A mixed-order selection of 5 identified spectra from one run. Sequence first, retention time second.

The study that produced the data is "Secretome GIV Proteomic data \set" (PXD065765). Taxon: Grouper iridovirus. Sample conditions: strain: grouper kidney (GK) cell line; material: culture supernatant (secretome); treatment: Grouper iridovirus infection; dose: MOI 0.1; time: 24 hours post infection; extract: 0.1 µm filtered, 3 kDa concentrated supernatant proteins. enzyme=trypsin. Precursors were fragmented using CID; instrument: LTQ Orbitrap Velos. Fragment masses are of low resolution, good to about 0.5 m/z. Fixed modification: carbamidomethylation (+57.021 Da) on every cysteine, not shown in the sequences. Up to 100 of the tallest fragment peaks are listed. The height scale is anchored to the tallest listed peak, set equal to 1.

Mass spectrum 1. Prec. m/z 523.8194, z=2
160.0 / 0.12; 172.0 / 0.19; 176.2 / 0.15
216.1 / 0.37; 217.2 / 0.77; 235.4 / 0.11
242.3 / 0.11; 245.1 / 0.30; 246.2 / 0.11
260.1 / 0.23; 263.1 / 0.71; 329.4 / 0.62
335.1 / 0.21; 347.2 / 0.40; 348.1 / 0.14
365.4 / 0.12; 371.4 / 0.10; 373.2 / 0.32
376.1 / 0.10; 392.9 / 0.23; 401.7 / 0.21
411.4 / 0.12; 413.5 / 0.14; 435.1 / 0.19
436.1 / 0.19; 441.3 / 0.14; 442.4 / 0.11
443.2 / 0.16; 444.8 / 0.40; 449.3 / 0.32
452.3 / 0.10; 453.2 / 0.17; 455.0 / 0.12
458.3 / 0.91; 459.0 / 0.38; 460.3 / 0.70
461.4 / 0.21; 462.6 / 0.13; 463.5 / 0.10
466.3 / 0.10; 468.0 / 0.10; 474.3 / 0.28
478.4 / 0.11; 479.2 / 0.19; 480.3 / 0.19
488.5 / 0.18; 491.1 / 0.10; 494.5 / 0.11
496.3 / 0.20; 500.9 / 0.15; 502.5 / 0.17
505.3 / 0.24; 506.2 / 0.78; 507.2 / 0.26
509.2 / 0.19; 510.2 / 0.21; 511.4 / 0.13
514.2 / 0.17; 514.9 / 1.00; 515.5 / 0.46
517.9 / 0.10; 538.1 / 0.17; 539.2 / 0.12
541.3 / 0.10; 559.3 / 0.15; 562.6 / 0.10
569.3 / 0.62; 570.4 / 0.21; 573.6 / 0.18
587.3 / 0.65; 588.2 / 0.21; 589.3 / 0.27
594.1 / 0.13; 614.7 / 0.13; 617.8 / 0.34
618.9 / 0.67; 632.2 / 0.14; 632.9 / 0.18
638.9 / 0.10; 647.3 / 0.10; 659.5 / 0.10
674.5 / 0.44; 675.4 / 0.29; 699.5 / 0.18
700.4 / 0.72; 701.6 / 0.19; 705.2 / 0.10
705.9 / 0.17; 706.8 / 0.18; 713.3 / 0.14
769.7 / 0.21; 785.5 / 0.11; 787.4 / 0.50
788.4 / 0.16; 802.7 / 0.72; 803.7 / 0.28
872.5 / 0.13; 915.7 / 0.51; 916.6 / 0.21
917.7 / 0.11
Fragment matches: {"514.9": "p-H2O^2+", "458.3": "y8^2+ or b8^2+", "217.2": "a2", "700.4": "b6", "460.3": "y4", "587.3": "b5", "569.3": "b5-H2O", "915.7": "y8", "787.4": "b7", "674.5": "y6", "347.2": "y3", "373.2": "b3", "245.1": "b2", "474.3": "b4", "260.1": "y2", "461.4": "y4 isotope", "588.2": "b5 isotope", "916.6": "y8 isotope", "570.4": "b5-H2O isotope", "701.6": "b6 isotope", "443.2": "y4-NH3", "788.4": "b7 isotope", "785.5": "y7-NH3"}
ID: MIQTILSKL
Conf.: 99%
Eluted at 78.9 min

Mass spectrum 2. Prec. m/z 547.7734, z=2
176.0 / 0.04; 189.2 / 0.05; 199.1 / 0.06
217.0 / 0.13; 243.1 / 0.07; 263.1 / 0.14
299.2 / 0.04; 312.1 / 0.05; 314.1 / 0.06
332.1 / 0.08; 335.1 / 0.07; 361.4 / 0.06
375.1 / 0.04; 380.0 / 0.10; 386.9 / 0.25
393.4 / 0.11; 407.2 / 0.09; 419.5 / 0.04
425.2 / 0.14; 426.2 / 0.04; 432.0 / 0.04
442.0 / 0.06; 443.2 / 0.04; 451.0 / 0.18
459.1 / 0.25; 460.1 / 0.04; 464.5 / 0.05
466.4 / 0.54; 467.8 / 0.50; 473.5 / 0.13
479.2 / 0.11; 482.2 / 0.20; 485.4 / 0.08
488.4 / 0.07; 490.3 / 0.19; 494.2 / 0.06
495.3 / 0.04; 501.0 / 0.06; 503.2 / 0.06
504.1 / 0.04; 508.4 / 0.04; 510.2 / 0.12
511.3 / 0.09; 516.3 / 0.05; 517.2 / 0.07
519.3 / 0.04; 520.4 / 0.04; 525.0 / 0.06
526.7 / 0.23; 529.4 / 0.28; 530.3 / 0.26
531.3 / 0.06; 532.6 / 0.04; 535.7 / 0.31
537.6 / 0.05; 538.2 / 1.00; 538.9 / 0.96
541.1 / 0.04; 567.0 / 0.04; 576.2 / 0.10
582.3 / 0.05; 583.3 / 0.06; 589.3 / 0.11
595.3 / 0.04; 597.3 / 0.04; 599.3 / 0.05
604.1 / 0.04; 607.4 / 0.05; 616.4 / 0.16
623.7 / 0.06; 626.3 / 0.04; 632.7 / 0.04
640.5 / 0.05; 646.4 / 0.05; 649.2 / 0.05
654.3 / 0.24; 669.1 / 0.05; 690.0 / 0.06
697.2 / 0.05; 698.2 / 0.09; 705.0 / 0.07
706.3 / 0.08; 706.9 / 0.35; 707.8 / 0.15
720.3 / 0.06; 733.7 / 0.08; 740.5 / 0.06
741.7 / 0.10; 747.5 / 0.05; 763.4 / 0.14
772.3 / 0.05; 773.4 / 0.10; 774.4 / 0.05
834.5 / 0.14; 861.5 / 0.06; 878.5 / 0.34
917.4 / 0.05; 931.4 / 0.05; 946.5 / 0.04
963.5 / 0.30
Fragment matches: {"538.9": "p-H2O^2+", "878.5": "y7", "963.5": "b8", "490.3": "y8^2+", "616.4": "y5", "763.4": "y6", "834.5": "b7", "217.0": "b2", "589.3": "b5-H2O", "479.2": "b4", "332.1": "b3", "488.4": "y4", "314.1": "b3-H2O", "720.3": "b6", "861.5": "y7-NH3", "199.1": "b2-H2O", "607.4": "b5", "599.3": "y5-NH3", "189.2": "a2", "946.5": "b8-NH3"}
ID: DTDFKLNEL
Conf.: 99%
Eluted at 62.9 min

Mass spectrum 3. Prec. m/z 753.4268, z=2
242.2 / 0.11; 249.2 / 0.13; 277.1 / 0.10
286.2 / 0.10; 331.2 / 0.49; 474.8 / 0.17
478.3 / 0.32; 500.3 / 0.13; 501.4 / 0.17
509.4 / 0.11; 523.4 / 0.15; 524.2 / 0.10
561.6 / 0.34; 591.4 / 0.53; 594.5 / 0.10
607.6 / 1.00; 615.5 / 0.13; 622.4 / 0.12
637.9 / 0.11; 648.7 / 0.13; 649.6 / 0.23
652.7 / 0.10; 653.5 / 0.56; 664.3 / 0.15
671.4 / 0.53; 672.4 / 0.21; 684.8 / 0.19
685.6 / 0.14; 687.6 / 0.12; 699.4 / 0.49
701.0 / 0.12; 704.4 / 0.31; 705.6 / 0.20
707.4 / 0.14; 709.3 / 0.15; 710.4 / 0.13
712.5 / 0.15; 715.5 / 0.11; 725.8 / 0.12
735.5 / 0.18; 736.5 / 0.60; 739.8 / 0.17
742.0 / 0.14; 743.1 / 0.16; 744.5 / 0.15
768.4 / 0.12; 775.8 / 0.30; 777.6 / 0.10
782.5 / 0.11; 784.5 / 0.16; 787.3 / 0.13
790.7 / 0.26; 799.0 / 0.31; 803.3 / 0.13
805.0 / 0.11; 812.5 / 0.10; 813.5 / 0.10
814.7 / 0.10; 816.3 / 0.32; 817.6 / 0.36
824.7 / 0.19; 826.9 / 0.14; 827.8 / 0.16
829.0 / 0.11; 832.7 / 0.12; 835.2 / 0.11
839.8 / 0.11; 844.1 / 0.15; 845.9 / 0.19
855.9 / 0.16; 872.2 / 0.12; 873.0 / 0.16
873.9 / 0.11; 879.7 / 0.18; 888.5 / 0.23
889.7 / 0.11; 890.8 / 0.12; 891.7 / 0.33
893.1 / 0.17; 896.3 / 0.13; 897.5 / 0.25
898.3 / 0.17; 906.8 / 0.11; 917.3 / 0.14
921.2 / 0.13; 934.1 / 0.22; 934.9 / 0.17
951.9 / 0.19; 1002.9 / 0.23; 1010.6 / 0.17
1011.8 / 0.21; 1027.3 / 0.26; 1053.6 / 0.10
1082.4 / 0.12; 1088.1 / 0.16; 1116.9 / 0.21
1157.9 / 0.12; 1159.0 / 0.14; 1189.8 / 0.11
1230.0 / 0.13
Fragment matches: {"591.4": "y5", "671.4": "b6-H2O", "331.2": "y3", "817.6": "y7", "478.3": "y4", "704.4": "y6", "897.5": "b8-H2O", "888.5": "y8", "1010.6": "b9-H2O", "898.3": "b8-H2O isotope", "784.5": "b7-H2O", "744.5": "p-H2O^2+", "615.5": "y11^2+", "249.2": "a2", "889.7": "y8 isotope", "277.1": "b2"}
ID: EFLNNALLIFSPK
Conf.: 99%
Eluted at 95.4 min

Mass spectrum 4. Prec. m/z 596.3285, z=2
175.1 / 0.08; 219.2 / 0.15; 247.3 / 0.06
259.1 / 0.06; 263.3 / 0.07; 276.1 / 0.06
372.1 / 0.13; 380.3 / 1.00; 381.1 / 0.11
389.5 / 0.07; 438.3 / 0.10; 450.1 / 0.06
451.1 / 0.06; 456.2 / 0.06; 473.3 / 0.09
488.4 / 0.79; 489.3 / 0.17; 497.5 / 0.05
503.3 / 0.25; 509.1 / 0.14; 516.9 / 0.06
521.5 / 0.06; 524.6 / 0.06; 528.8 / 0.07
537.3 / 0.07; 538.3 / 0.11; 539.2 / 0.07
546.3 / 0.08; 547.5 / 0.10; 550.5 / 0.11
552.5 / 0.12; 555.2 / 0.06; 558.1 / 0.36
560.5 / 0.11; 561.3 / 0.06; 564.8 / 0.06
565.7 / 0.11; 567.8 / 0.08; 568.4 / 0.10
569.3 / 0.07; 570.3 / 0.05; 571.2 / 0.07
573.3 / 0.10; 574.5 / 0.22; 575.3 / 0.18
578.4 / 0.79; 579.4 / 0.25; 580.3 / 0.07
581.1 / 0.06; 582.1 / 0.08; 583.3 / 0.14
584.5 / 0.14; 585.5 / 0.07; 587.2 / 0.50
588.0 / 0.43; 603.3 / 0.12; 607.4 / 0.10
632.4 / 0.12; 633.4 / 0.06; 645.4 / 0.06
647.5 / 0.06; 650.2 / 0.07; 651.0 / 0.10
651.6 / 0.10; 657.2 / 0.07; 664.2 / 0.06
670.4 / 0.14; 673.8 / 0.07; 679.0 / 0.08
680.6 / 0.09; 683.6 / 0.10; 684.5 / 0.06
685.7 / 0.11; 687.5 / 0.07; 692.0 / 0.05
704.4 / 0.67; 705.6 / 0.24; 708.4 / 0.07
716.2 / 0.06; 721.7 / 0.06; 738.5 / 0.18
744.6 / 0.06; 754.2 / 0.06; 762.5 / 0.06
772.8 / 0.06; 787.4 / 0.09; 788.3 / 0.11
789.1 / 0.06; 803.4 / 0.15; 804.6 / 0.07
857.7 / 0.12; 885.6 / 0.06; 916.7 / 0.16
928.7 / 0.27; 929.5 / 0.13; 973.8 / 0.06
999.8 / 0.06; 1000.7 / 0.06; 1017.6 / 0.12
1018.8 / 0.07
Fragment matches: {"380.3": "y6^2+", "488.4": "y4", "704.4": "b6", "587.2": "p-H2O^2+", "705.6": "b6 isotope", "489.3": "y4 isotope", "219.2": "a2", "803.4": "b7", "1017.6": "b9", "603.3": "y5", "473.3": "y8^2+", "804.6": "b7 isotope", "1018.8": "b9 isotope", "259.1": "y2-NH3", "247.3": "b2"}
ID: VFADRDVITR
Conf.: 99%
Eluted at 52.3 min

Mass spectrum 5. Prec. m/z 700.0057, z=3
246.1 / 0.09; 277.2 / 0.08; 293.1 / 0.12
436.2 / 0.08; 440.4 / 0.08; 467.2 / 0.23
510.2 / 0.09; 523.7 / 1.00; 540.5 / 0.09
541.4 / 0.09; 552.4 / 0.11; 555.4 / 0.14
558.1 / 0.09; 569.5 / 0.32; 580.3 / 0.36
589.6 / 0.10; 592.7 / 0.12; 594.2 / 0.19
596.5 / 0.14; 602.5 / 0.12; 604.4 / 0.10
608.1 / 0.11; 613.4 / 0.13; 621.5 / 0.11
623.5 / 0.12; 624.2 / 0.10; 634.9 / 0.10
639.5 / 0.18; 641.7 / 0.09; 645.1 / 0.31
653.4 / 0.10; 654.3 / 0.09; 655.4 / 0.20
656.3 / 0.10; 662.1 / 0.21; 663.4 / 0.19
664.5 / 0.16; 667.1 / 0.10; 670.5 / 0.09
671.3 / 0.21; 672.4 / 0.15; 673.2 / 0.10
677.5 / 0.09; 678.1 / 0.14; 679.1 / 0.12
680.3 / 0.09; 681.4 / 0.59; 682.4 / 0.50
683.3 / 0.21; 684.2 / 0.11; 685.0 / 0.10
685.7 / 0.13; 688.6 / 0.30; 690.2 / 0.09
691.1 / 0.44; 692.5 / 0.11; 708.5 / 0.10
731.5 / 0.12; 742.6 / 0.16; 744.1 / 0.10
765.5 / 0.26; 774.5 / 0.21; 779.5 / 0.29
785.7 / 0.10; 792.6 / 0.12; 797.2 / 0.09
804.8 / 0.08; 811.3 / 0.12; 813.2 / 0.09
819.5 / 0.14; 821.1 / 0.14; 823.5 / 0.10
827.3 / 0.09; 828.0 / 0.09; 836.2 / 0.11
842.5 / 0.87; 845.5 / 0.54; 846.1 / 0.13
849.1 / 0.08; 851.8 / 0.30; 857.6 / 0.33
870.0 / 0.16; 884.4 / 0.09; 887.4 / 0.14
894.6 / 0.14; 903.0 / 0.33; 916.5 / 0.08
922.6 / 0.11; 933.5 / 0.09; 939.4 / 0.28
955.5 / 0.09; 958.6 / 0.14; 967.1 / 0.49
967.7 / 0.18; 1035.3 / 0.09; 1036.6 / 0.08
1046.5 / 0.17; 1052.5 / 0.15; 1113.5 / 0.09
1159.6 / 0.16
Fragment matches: {"523.7": "b9^2+", "845.5": "b14^2+", "967.1": "b16^2+", "580.3": "b10^2+", "903.0": "b15^2+", "569.5": "y4", "939.4": "y7", "765.5": "b13^2+", "594.2": "b5", "1046.5": "b9", "1159.6": "b10", "1052.5": "y8", "819.5": "b7", "811.3": "y6", "708.5": "b12^2+", "933.5": "b8"}
ID: HLVDEPQNLIKQNCDQF
Conf.: 99%
Eluted at 60.6 min